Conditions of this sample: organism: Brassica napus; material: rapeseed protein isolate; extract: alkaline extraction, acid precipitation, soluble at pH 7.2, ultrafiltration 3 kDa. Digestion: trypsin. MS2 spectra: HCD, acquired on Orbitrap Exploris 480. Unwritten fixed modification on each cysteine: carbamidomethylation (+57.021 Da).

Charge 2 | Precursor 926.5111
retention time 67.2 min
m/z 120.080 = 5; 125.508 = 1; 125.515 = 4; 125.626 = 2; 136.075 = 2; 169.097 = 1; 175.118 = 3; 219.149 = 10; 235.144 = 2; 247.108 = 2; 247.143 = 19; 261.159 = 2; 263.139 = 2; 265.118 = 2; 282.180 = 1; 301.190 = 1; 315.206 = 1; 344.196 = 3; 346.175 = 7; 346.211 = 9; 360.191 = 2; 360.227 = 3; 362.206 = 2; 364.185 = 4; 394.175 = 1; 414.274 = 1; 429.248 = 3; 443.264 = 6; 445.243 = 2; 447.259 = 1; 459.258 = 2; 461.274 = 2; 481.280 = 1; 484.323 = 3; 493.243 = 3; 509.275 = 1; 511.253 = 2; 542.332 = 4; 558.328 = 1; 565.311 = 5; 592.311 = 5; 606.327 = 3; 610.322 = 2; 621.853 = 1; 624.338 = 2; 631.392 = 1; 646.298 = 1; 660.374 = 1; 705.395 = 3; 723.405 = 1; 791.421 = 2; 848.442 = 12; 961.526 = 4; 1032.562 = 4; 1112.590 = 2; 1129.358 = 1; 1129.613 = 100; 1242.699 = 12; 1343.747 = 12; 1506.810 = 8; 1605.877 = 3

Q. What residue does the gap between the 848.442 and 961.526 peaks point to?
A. Between the peaks lies a gap of 113.084, matching leucine or isoleucine (L/I), for which the residue mass is 113.084.

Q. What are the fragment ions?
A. 175.118 (y(1)) | 484.323 (y(4)) | 631.392 (y(5)) | 791.421 (y(6)) | 848.442 (y(7)) | 961.526 (y(8)) | 1032.562 (y(9)) | 1129.613 (y(10)) | 565.311 (y(10)^2) | 1242.699 (y(11)) | 621.853 (y(11)^2) | 1343.747 (y(12)) | 1506.810 (y(13)) | 1605.877 (y(14)) | 247.143 (b(2)) | 346.211 (b(3)) | 509.275 (b(4)) | 610.322 (b(5)) | 723.405 (b(6)) | 1112.590 (y(10)-NH3) | 592.311 (b(5)-H2O) | 705.395 (b(6)-H2O) | 219.149 (a(2)) | 481.280 (a(4)) | 169.097 (int PA) | 235.144 (int VY-CO) | 247.108 (int YT-H2O) | 263.139 (int VY) | 265.118 (int YT) | 282.180 (int LPA) | 346.175 (int VYT-H2O) | 362.206 (int VVY) | 364.185 (int VYT) | 646.298 (int PALGCF) | 120.080 (imm F) | 136.075 (imm Y)

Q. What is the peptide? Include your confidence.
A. FVVYTLPALGCFPIVR
Estimated confidence: high, 99%

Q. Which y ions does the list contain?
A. y1, y4, y5, y6, y7, y8, y9, y10, y11, y12, y13 and y14.

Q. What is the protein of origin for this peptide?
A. Myrosinase-associated protein (HID58_020627, A0ABQ8CU55, Brassica napus), residues 219 to 234 (not unique: other genes encoding it, 3).

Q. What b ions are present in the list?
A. b2, b3, b4, b5 and b6.

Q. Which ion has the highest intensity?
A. m/z 1129.613, ion y(10), the last 10 residues (PALGCFPIVR), charge 1+.